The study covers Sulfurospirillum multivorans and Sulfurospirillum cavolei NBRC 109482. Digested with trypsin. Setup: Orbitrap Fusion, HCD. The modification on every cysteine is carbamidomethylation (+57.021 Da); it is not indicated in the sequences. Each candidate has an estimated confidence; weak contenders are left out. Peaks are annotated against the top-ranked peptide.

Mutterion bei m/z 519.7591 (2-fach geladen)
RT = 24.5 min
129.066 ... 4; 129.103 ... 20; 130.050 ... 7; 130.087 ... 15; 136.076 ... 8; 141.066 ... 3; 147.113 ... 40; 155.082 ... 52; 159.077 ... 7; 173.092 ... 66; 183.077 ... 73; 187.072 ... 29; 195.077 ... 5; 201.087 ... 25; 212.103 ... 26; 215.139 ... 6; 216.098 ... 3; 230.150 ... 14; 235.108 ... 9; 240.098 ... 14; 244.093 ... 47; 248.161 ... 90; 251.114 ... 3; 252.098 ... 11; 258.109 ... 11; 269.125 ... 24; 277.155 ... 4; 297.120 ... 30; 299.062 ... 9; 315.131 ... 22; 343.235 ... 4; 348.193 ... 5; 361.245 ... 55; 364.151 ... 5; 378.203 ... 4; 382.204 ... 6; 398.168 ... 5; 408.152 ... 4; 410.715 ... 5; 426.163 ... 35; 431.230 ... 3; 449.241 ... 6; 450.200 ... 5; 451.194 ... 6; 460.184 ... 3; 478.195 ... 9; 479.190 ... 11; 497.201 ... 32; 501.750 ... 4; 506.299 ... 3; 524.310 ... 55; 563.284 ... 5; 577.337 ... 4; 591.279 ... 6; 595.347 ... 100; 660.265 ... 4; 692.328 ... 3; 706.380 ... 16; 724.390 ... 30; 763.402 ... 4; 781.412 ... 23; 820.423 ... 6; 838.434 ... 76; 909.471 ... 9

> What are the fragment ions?
147.113  y1
248.161  y2
361.245  y3
524.310  y4
595.347  y5
724.390  y6
781.412  y7
838.434  y8
909.471  y9
201.087  b2
258.109  b3
315.131  b4
129.103  y1-H2O
130.087  y1-NH3
230.150  y2-H2O
343.235  y3-H2O
506.299  y4-H2O
577.337  y5-H2O
706.380  y6-H2O
763.402  y7-H2O
382.204  y7-H2O^2
820.423  y8-H2O
410.715  y8-H2O^2
183.077  b2-H2O
240.098  b3-H2O
297.120  b4-H2O
426.163  b5-H2O
497.201  b6-H2O
660.265  b7-H2O
173.092  a2
129.066  internal AG
159.077  internal GE-CO
187.072  internal GE
215.139  internal LT
235.108  internal AY
244.093  internal GGE
277.155  internal YL
348.193  internal AYL
364.151  internal EAY
378.203  internal YLT
449.241  internal AYLT
136.076  imm Y

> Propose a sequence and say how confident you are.
EAGGEAYLTK - near certain

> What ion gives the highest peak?
At m/z 595.347: y5, corresponding to the last 5 residues (AYLTK), charge 1+.

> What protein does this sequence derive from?
Chemotaxis protein CheV (cheV, A0AA86E1B3, Sulfurospirillum multivorans), residues 285 to 294.

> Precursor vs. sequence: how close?
With a calculated m/z of 519.7587, the error comes to +0.7 ppm.

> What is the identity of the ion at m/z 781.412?
For m/z 781.412, the assignment is y7: the last 7 residues (GEAYLTK), charge 1+.